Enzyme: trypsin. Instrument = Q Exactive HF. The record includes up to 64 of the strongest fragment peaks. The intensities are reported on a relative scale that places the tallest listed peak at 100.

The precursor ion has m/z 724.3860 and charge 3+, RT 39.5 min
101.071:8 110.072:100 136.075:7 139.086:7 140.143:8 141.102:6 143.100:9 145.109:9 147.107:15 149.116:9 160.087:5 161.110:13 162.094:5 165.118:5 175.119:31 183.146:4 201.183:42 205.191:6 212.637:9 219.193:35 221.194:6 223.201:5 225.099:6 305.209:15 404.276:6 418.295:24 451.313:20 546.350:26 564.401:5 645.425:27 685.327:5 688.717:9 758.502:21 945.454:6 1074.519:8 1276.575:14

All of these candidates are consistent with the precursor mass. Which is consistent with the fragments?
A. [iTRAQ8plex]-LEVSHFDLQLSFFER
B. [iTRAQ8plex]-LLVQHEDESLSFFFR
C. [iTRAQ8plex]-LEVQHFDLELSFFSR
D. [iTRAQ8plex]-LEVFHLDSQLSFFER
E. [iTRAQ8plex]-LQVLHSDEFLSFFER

E
Matched b and y ions stand at 3 for A, 4 for B, 2 for C, 3 for D and 8 for E.

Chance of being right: 99%
Peak annotations:
175.119	y1
685.327	y5
1074.519	y8
1276.575	y10
418.295	b1
546.350	b2
645.425	b3
758.502	b4
225.099	internal HS
101.071	imm Q
110.072	imm H
305.209	tag ion